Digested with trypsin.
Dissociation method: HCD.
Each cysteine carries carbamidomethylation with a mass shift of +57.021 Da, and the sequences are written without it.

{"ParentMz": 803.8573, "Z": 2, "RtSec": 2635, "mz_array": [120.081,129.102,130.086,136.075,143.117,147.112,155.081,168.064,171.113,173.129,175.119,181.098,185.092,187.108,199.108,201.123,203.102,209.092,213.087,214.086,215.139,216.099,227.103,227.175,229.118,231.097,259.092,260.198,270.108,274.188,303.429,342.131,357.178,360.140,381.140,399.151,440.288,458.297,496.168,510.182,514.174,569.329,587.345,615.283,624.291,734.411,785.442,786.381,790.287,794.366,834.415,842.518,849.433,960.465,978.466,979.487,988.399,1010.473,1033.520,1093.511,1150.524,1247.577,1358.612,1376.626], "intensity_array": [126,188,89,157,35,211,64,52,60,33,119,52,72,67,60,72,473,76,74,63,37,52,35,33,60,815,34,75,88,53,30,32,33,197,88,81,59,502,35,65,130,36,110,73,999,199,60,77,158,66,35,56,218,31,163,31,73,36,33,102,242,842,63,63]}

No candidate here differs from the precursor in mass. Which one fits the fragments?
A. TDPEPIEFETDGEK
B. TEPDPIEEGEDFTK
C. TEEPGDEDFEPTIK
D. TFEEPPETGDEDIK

Choice C (TEEPGDEDFEPTIK).

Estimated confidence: 99%
Marked peaks: imm(F) = 120.081, y1-H2O = 129.102, y1-NH3 = 130.086, y1 = 147.112, PG internal = 155.081, PT-CO internal = 171.113, PT-H2O internal = 181.098, PT internal = 199.108, a2 = 203.102, EP-H2O internal = 209.092, b2-H2O = 213.087, TI internal = 215.139, EP internal = 227.103, b2 = 231.097, EE internal = 259.092, y2 = 260.198, PGD internal = 270.108, b3-H2O = 342.131, b3 = 360.140, EPGD internal = 399.151, y4-H2O = 440.288, y4 = 458.297, PGDED internal = 514.174, y5-H2O = 569.329, y5 = 587.345, y11-H2O^2 = 615.283, y11^2 = 624.291, y6 = 734.411, y7 = 849.433, y8-H2O = 960.465, y9 = 1093.511, y10 = 1150.524, y11 = 1247.577, y12-H2O = 1358.612, y12 = 1376.626